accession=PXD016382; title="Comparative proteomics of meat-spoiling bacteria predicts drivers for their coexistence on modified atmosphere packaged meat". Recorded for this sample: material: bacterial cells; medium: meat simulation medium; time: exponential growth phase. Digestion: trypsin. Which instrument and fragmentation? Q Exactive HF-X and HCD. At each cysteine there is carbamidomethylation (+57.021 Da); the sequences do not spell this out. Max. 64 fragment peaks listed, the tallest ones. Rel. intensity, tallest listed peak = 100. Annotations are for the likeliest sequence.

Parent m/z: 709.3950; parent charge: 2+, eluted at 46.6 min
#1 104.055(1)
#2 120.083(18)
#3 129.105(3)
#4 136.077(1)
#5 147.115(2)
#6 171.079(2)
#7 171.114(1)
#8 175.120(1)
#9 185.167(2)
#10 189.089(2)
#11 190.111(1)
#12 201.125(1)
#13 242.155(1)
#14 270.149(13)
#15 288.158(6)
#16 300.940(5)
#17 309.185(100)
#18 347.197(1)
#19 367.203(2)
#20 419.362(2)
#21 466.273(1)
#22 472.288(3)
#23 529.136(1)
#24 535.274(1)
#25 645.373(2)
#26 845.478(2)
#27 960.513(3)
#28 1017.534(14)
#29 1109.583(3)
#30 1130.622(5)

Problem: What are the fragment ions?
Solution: y10 (1017.534); b3-H2O (270.149); b3 (288.158); y11 (1130.622); y1-H2O (129.105); y9 (960.513); b2-H2O (171.079); y1 (147.115); y8 (845.478); b2 (189.089); y3 (347.197)

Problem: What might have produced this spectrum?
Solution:
  STVIGN(+0.98)SIANIAEK (almost certain, 98%)

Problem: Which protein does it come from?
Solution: Arginine--tRNA ligase (argS, A0AAW9K761, Carnobacterium maltaromaticum), residues 135 to 148.

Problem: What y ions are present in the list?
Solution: y1, y3, y8, y9, y10 and y11.

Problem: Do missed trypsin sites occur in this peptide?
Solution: Missed sites: 0.

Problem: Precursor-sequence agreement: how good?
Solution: With a calculated m/z of 709.3803, the error comes to +20.7 ppm.